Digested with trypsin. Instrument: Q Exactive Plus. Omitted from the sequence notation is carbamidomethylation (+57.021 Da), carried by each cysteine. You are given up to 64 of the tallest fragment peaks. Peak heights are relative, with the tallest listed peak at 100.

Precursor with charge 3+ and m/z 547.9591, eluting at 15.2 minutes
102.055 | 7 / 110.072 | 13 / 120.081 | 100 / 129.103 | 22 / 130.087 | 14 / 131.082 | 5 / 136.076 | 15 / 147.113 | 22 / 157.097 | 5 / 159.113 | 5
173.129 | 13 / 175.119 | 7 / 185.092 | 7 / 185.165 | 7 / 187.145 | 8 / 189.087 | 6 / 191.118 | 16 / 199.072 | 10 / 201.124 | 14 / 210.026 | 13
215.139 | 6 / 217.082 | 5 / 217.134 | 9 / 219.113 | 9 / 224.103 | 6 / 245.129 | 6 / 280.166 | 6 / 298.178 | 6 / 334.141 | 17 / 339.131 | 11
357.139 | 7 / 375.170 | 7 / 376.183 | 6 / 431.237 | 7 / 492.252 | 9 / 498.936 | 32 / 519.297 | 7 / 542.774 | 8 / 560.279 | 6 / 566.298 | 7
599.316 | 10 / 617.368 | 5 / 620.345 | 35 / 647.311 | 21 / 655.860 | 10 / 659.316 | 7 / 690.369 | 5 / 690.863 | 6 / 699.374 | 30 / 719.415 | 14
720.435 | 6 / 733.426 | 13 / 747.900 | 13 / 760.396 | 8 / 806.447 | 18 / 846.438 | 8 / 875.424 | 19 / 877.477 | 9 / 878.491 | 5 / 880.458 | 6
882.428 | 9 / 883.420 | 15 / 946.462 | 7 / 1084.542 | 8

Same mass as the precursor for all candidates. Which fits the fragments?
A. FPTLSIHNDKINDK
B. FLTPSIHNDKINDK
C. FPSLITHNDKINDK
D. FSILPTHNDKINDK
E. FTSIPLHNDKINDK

Option C. b and y ions matched to peaks: 9 for A, 7 for B, 13 for C, 9 for D and 7 for E.

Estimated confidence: 0.99
Peak identities: 147.11 = y1 +K, 376.18 = y3 +ND, 617.37 = y5 +KI, 846.44 = y7 +ND, 492.25 = y8^2+ +H, 1084.54 = y9 +T, 542.77 = y9^2+, 599.32 = y10^2+ +I, 655.86 = y11^2+ +L, 699.37 = y12^2+ +S, 747.90 = y13^2+ +P, 498.94 = y13^3+, 245.13 = b2 +FP, 690.86 = b12^2+, 129.10 = y1-18, 130.09 = y1-17, 690.37 = y12-18^2+, 217.13 = a2, 280.17 = internal PSL-18, 298.18 = internal PSL, 110.07 = Imm-H, 120.08 = Imm-F